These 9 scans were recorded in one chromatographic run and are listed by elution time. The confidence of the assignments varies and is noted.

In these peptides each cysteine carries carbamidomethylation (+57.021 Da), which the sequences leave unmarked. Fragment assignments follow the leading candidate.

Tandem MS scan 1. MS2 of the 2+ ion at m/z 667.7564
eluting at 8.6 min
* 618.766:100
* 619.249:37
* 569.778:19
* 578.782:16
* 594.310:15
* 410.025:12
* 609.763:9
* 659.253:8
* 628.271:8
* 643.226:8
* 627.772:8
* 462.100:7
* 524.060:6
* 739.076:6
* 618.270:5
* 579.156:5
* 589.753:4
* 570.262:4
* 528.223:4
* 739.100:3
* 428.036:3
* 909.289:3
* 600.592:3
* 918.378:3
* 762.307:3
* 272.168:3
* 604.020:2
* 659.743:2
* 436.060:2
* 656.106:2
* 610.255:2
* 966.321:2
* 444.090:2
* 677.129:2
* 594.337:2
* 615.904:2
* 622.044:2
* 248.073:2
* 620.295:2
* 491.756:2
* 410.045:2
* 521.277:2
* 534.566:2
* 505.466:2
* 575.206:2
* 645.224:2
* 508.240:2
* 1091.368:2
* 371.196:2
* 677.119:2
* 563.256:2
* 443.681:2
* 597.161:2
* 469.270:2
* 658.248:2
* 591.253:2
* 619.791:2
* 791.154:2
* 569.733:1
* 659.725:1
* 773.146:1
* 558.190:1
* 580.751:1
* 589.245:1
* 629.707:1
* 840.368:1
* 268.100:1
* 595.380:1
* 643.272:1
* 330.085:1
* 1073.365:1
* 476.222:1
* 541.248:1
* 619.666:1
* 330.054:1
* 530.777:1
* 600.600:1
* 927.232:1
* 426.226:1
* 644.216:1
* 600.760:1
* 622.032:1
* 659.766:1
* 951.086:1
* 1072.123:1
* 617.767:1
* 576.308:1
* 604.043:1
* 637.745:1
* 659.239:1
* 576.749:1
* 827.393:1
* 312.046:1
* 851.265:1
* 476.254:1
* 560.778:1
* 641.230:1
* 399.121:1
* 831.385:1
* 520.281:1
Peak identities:
y3 +HNR: 426.226
y5 +PA: 594.310
y8 +SY[+79.9663]S[+79.9663]: 1091.368
b7: 909.289
y8-H2O: 1073.365
b5-H3PO4: 643.226
prec-H3PO4²⁺: 618.766
prec-NH3²⁺: 659.239
ID: SRSY[+79.9663]S[+79.9663]PAHNR - 0.55; SRS[+79.9663]YS[+79.9663]PAHNR - 0.25; S[+79.9663]RSYS[+79.9663]PAHNR - 0.10
The doubt is over which residue is modified.
Observed mass: 1333.498 Da

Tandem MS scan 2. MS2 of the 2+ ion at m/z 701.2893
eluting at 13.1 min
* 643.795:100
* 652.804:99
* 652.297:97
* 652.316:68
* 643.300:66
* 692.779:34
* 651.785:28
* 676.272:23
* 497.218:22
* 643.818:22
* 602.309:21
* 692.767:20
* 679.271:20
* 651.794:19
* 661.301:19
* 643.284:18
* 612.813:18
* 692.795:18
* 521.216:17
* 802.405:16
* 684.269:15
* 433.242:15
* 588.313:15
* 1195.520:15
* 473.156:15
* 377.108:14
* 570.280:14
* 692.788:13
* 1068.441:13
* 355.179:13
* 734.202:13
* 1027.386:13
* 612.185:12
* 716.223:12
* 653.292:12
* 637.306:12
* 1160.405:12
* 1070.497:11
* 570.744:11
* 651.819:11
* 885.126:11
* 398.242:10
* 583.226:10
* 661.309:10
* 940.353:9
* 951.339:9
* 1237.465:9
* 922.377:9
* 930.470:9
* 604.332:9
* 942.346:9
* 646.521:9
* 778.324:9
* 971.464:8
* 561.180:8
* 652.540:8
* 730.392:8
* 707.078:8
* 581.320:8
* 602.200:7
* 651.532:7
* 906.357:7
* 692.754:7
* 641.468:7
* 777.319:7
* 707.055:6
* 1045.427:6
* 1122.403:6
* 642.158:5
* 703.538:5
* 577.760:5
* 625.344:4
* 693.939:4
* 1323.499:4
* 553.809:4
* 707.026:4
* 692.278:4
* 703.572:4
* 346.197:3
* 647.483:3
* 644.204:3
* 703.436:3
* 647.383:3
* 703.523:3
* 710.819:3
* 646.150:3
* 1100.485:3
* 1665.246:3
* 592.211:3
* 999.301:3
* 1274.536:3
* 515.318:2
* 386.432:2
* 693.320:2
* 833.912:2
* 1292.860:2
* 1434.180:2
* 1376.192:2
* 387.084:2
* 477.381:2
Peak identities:
y4: 433.242
y5 +Y[+79.9663]: 676.272
y6 +T: 777.319
y7 +E: 906.357
y9 +SS[+79.9663]: 1160.405
b4-H3PO4: 398.242
b7-H2O: 951.339
b10-H2O: 1237.465
prec-H3PO4²⁺: 652.297
prec-H2O²⁺: 692.278
prec-NH3²⁺: 692.779
prec-H3PO4²⁺ 13C: 652.804
ID: KLSS[+79.9663]ETY[+79.9663]SQAK - 0.70; KLS[+79.9663]SETY[+79.9663]SQAK - 0.25
The doubt is over which residue is modified.
Observed mass: 1400.564 Da

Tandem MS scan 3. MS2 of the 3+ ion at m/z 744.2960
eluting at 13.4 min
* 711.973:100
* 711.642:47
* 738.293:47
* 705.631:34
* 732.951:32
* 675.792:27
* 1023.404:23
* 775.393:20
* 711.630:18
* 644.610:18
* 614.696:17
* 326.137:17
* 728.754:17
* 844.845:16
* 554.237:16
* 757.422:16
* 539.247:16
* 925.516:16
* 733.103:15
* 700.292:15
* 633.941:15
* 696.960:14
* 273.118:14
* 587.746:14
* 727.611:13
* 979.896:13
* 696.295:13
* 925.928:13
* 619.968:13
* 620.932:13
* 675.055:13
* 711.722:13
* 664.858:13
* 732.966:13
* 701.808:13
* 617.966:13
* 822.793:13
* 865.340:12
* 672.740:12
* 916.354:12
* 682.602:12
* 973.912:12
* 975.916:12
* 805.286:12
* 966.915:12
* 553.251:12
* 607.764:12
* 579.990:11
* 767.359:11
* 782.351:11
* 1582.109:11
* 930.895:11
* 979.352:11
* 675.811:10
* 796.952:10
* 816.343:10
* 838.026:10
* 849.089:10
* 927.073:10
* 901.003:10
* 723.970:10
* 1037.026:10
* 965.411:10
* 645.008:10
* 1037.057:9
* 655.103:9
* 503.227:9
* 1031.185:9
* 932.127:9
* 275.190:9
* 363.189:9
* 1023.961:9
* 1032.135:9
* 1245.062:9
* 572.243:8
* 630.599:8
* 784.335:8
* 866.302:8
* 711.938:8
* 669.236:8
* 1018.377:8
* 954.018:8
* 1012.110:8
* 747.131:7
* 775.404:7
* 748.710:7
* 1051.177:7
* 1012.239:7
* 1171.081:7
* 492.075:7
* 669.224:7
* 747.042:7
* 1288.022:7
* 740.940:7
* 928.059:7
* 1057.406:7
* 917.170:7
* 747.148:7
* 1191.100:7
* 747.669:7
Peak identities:
y7: 775.393
y9 +S[+79.9663]D: 1057.406
y11²⁺ +HR: 675.792
y14²⁺ +S[+79.9663]PD: 865.340
y16²⁺ +QT: 979.896
y17²⁺ +S: 1023.404
y17³⁺: 682.602
b3 +GQS: 273.118
b6 +QTS[+79.9663]: 669.224
b9 +PDH: 1018.377
b10²⁺ +R: 587.746
b12²⁺ +S[+79.9663]D: 728.754
b14²⁺ +TS: 822.793
b15²⁺ +S: 866.302
b17²⁺ +PE: 979.352
y14-H3PO4²⁺: 816.343
y16-H3PO4²⁺: 930.895
prec-H3PO4³⁺: 711.642
prec-H2O³⁺: 738.293
prec-H3PO4³⁺ 13C: 711.973
ID: GQSQTS[+79.9663]PDHRS[+79.9663]DTSSPEVR - 0.98
Share of listed intensity explained: 32%
Observed mass: 2229.866 Da

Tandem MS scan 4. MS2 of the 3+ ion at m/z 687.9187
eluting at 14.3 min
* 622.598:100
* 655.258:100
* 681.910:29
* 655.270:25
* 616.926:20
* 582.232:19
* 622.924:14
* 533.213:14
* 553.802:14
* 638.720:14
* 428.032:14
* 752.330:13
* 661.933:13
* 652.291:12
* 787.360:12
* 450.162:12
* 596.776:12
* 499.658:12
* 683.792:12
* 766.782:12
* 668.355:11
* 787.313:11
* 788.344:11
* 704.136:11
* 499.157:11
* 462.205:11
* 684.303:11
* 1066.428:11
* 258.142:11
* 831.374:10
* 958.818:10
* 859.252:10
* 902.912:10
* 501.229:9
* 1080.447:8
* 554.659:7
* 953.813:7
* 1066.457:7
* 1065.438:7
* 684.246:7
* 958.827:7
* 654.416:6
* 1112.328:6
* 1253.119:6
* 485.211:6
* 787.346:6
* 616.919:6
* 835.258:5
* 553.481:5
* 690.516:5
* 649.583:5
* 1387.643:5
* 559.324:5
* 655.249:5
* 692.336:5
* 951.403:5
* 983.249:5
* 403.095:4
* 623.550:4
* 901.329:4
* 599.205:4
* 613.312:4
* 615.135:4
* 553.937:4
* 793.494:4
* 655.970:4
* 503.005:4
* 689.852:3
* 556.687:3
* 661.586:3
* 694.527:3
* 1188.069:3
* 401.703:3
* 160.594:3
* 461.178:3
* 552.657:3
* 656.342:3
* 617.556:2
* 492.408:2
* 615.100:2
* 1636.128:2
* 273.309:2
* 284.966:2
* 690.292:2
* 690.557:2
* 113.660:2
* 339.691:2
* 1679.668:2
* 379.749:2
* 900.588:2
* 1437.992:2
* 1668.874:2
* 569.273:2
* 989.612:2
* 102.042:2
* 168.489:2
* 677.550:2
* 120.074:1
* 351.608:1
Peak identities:
y7²⁺: 499.157
y8 +D: 1112.328
b6: 787.346
b8 +YD: 1065.438
b8²⁺: 533.213
b11²⁺ +Y[+79.9663]HS: 766.782
y2-H2O: 258.142
y5-H2O: 599.205
y7-H3PO4²⁺: 450.162
prec-H3PO4³⁺: 655.258
prec-H2O³⁺: 681.910
y7²⁺ 13C: 499.658
ID: RHQYSDYDY[+79.9663]HSSS[+79.9663]EK - 0.35; RHQYSDYDY[+79.9663]HSS[+79.9663]SEK - 0.20; RHQYSDYDYHS[+79.9663]SS[+79.9663]EK - 0.15; RHQYSDYDYHS[+79.9663]S[+79.9663]SEK - 0.10
The doubt is over which residue is modified.
Observed mass: 2060.734 Da

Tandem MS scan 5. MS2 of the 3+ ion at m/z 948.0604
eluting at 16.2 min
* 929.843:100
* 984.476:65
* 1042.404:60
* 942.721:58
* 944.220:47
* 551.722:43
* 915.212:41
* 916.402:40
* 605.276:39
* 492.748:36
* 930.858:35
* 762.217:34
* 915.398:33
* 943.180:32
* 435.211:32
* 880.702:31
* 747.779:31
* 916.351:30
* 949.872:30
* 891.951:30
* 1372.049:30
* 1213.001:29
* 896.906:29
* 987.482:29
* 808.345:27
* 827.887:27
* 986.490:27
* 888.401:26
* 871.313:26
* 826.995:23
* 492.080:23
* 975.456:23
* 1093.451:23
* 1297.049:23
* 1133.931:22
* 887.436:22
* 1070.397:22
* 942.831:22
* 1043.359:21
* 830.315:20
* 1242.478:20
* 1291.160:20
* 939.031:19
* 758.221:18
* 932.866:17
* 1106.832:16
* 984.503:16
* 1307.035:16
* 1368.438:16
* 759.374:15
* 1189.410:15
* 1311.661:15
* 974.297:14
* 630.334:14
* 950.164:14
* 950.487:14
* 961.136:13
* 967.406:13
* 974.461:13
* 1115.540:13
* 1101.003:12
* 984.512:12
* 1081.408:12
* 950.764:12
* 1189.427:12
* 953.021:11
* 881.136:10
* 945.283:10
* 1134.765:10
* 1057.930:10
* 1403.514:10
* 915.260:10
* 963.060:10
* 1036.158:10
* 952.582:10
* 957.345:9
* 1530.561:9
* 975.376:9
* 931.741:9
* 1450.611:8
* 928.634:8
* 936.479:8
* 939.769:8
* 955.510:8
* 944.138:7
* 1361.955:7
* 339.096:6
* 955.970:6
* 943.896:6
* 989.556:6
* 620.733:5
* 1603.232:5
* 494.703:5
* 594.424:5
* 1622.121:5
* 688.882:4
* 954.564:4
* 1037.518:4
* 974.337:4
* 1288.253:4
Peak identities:
y7: 630.334
y8 +E: 759.374
y9 +Q: 887.436
y10 +P: 984.476
y10²⁺: 492.748
b7: 758.221
b9 +SE: 974.297
b11 +SK: 1189.427
b17²⁺: 929.843
b19²⁺ +PQ: 1042.404
y9-H2O²⁺: 435.211
b20-H3PO4²⁺: 1057.930
b21-H3PO4²⁺: 1093.451
b21-NH3²⁺: 1133.931
prec-H3PO4³⁺: 915.398
ID: T[+79.9663]TESGSDSESKPDQEAEPQEAAGAQGR - 0.30; TTES[+79.9663]GSDSESKPDQEAEPQEAAGAQGR - 0.25; TTESGS[+79.9663]DSESKPDQEAEPQEAAGAQGR - 0.15; TT[+79.9663]ESGSDSESKPDQEAEPQEAAGAQGR - 0.10
The doubt is over which residue is modified.
Observed mass: 2841.159 Da

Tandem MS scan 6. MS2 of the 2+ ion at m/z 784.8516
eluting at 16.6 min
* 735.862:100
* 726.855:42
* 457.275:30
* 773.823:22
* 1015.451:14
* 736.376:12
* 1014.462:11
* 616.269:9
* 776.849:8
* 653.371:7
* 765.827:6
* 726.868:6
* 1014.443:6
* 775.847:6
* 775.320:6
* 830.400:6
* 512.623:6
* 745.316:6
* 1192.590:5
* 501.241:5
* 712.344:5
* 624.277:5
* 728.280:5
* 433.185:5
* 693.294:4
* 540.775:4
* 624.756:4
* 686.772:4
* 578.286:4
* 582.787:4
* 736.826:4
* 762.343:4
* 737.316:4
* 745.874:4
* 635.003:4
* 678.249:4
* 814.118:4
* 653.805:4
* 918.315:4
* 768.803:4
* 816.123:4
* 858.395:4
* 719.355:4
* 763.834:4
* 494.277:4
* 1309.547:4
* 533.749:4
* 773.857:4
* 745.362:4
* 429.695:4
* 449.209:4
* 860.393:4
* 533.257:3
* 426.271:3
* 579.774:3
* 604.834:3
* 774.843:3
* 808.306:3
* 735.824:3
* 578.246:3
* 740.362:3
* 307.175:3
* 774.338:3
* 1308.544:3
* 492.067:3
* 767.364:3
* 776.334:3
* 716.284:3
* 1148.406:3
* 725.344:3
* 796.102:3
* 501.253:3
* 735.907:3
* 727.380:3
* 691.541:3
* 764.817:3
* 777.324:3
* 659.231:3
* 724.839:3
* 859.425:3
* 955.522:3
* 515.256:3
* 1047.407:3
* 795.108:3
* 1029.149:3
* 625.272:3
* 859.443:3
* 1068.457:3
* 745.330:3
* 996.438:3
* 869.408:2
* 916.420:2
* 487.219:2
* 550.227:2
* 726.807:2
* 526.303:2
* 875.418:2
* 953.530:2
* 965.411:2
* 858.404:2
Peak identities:
y4: 457.275
y5 +S[+79.9663]: 624.277
y9: 1068.457
b4: 501.241
b5 +D: 616.269
b6 +E: 745.316
b7 +I: 858.395
b7²⁺: 429.695
b11: 1308.544
y5-H3PO4: 526.303
y6-H2O: 693.294
b6-NH3: 728.280
b9-H3PO4: 1014.443
a7: 830.400
prec-H3PO4²⁺: 735.862
prec-H2O²⁺: 775.847
prec-NH3²⁺: 776.334
b11 13C: 1309.547
ID: RSQEDEISS[+79.9663]PVNK - 0.90; RSQEDEIS[+79.9663]SPVNK - 0.05
The doubt is over which residue is modified.
Share of listed intensity explained: 35%
Observed mass: 1567.689 Da

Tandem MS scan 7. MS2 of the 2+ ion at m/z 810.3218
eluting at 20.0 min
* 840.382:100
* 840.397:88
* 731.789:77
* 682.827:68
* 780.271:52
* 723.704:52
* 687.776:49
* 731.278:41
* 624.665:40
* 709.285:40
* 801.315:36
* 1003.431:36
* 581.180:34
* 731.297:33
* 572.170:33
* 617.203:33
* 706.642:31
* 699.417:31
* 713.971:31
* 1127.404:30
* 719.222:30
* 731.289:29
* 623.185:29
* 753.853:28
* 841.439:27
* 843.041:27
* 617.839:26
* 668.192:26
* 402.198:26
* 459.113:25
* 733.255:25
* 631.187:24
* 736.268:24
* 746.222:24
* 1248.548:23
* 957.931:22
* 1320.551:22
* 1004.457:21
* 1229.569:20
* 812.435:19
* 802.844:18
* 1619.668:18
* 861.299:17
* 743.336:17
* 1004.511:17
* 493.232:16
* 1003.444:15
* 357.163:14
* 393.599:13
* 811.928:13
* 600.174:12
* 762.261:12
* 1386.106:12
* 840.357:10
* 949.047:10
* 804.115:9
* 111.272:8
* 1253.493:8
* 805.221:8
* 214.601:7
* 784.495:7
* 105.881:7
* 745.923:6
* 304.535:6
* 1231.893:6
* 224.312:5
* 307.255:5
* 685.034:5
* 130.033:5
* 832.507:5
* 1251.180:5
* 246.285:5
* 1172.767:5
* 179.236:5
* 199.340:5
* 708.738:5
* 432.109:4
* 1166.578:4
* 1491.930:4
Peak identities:
y5: 493.232
y7 +SY: 743.336
y8 +P: 840.382
y9 +Y: 1003.444
y11²⁺ +QY[+79.9663]: 687.776
y12²⁺ +S: 731.289
b5: 617.203
b6 +Y: 780.271
b9 +PSY: 1127.404
b5-NH3: 600.174
b6-H2O: 762.261
prec-H2O²⁺: 801.315
ID: GTSQY[+79.9663]YPSYSGSSR - 0.90
Share of listed intensity explained: 22%
Observed mass: 1618.629 Da

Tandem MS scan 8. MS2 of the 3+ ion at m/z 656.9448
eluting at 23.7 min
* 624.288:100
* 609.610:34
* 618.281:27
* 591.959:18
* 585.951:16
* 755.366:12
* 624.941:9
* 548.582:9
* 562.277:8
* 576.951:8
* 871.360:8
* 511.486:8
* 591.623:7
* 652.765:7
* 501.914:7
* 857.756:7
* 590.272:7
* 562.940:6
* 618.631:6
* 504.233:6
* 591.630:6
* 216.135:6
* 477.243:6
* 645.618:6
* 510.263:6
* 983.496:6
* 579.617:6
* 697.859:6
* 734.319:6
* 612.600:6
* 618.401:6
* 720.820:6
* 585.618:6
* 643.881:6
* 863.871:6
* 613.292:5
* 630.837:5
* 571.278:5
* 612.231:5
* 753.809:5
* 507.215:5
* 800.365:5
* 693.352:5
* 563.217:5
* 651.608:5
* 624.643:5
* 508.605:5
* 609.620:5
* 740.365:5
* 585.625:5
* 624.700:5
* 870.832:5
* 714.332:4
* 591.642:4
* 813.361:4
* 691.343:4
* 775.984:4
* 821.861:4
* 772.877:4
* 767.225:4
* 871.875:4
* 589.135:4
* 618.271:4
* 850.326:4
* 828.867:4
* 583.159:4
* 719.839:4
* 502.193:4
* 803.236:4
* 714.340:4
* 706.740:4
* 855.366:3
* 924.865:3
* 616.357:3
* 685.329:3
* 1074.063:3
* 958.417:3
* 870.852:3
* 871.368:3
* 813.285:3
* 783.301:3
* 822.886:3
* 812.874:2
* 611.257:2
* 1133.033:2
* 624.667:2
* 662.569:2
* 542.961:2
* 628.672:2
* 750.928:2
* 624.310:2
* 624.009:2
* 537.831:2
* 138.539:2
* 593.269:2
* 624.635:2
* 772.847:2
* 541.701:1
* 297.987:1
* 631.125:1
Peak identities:
y4: 502.193
y6 +VL: 714.340
y8 +ED: 958.417
y13²⁺: 813.361
y14²⁺ +D: 870.852
b12²⁺: 734.319
y2-H3PO4: 216.135
y6-H3PO4: 616.357
y10-NH3²⁺: 613.292
y12-H2O²⁺: 753.809
y14-H3PO4²⁺: 821.861
b12-H3PO4²⁺: 685.329
prec-H3PO4³⁺: 624.288
ID: DLDTS[+79.9663]DRKEDVLSTS[+79.9663]K - 0.40; DLDT[+79.9663]SDRKEDVLSTS[+79.9663]K - 0.35; DLDTS[+79.9663]DRKEDVLS[+79.9663]TSK - 0.05
The doubt is over which residue is modified.
Observed mass: 1967.813 Da

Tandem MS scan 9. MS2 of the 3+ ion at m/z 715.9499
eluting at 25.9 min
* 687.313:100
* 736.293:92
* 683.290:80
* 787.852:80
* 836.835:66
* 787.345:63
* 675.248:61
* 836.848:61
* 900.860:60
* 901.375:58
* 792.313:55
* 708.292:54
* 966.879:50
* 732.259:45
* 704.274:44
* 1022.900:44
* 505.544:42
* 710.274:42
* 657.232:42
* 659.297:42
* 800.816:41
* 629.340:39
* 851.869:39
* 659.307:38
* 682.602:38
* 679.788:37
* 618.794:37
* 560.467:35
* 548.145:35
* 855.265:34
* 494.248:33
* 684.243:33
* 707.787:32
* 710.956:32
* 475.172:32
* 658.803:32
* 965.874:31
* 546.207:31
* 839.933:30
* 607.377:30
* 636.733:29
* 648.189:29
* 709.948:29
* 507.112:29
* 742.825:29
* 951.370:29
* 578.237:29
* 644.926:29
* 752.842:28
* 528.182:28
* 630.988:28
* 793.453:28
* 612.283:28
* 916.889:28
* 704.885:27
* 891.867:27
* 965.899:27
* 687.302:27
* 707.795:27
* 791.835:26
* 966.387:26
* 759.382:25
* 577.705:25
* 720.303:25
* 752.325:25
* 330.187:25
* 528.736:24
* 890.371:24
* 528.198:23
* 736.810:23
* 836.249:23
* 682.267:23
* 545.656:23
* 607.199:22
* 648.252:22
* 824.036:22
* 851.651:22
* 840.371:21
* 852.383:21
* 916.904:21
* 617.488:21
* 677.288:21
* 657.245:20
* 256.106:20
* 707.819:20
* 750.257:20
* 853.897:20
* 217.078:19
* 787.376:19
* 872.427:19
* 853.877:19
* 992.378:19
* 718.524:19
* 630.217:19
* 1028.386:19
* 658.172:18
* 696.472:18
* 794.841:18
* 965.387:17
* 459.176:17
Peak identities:
y5: 629.340
y7 +NE: 872.427
y11²⁺: 707.787
y12²⁺ +G: 736.293
y13²⁺ +E: 800.816
y15²⁺ +EA: 900.860
y16²⁺ +E: 965.387
y17²⁺ +D: 1022.900
y17³⁺: 682.267
b2 +TD: 217.078
b4 +EE: 475.172
b5 +A: 546.207
b6 +E: 675.248
b7 +G: 732.259
b9 +PY: 992.378
y9-H3PO4²⁺: 528.736
y11-H3PO4²⁺: 658.803
y12-H3PO4²⁺: 687.313
y13-NH3²⁺: 792.313
y14-H3PO4²⁺: 787.345
y15-H3PO4²⁺: 851.869
y15-H2O²⁺: 891.867
b5-H2O: 528.198
b6-H2O: 657.232
b17-H3PO4²⁺: 951.370
a7: 704.274
prec-H3PO4³⁺: 683.290
prec-H2O³⁺: 709.948
prec-NH3³⁺: 710.274
y11-H3PO4²⁺ 13C: 659.307
y17³⁺ 13C: 682.602
y11²⁺ 13C: 708.292
y14-H3PO4²⁺ 13C: 787.852
ID: TDEEAEGPYS[+79.9663]DNEMLTHK - 0.90; TDEEAEGPY[+79.9663]SDNEMLTHK - 0.05
The doubt is over which residue is modified.
Share of listed intensity explained: 43%
Observed mass: 2144.828 Da

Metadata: Sample species: Homo sapiens. HEK293T cells expressing GFP-fused SRC kinase domain variants were compared with GFP-only control cells. Phosphopeptides were enriched and analysed by phosphoproteomics to study the effects of the variants. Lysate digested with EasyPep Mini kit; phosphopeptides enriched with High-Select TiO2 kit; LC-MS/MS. Recorded for this sample: strain: HEK293T; material: cell lysate; extract: TiO2 phosphopeptide enrichment. Enzyme used for proteolysis: trypsin.